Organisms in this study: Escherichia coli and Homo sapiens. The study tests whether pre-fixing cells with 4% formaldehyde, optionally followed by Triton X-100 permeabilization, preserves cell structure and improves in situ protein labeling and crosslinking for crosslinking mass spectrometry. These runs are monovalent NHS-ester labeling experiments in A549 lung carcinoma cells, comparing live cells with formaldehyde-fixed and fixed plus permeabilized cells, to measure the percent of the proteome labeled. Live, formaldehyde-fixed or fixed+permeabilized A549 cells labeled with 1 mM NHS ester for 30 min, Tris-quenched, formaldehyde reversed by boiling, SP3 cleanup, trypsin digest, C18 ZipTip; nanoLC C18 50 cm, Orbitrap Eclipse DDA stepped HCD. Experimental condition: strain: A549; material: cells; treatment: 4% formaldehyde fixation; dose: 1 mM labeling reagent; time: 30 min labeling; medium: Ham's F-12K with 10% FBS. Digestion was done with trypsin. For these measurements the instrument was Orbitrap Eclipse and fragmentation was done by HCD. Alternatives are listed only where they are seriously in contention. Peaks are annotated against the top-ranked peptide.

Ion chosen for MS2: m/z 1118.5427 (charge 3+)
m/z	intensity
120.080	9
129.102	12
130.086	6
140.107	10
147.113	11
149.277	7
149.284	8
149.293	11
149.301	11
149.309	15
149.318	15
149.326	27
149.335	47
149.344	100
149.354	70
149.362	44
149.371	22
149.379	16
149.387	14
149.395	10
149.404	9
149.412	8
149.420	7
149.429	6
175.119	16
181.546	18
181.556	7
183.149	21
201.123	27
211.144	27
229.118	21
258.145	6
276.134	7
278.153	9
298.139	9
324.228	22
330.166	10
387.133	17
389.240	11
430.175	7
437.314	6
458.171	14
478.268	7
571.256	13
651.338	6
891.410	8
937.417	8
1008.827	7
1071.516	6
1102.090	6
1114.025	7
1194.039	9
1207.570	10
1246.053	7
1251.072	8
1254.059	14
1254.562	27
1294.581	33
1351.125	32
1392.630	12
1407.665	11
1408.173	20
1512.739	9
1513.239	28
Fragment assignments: y1 +K (147.113), y3 +LE (389.240), y5 +FD (651.338), y18^2 (1114.025), y19^2 +C(cam) (1194.039), y20^2 +N (1251.072), y21^2 +S (1294.581), y22^2 +L (1351.125), y23^2 +I (1407.665), y25^2 +PL (1512.739), y25^3 (1008.827), b2 +DL (229.118), b3 +T (330.166), y1-H2O (129.102), y1-NH3 (130.086), y2-H2O (258.145), y7-NH3 (891.410), a2 (201.123), int PLI (324.228), int PLIL (437.314), Imm-F (120.080), y23^2 M+1 (1408.173), y25^2 M+1 (1513.239)
What it could be: {"DLTPLILSNC(cam)QYQVEEGRETVQEFDLEK": 0.90}
Mods: carbamidomethylation on C10; Formula: C145H229N37O52S; Monoisotopic mass: 3352.6133 Da; Error: -2.1 ppm; Intensity explained: 31%; Cleavages seen: 11 of 27; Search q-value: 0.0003; Protein's organism: Homo sapiens